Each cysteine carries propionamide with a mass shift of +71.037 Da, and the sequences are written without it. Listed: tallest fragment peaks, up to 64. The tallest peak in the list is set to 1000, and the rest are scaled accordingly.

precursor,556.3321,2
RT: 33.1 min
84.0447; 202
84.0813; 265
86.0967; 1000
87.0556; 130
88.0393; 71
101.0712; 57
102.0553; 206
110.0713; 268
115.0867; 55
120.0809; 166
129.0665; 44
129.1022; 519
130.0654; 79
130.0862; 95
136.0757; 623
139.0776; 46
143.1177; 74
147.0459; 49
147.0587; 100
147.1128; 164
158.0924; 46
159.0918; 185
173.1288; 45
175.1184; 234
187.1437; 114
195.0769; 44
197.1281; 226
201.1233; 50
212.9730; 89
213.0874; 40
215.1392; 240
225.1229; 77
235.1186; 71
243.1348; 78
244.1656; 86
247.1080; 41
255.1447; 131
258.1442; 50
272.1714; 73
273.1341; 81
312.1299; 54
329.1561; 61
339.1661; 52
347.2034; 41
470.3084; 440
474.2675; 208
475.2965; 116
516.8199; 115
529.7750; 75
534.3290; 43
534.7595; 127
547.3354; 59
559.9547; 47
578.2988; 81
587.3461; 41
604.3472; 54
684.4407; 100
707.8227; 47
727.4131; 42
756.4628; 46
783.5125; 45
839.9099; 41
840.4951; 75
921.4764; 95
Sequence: GDRVTVVLPR, very strong
Monoisotopic mass: 1110.6509 Da; Error: -1.2 ppm; Order not shown by the fragments: G1-D2, T5-V7
Assigned peaks: 86.0967 (immonium L/I); 88.0393 (immonium D); 158.0924 (y1-NH3+); 175.1184 (y1+); 255.1447 (y2-NH3+); 272.1714 (y2+); 312.1299 (b3-NH3+); 329.1561 (b3+); 470.3084 (y8++); 684.4407 (y6+); 727.4131 (b7+); 783.5125 (y7+); 840.4951 (b8+)

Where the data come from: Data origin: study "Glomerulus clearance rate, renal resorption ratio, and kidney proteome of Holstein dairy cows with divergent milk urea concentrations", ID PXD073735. Taxon: Bos taurus. The sample: strain: German Holstein; material: kidney cortex and medulla; medium: total mixed ration, 15% crude protein. The protein sample was treated with trypsin for digestion. Spectrometer: Q Exactive HF.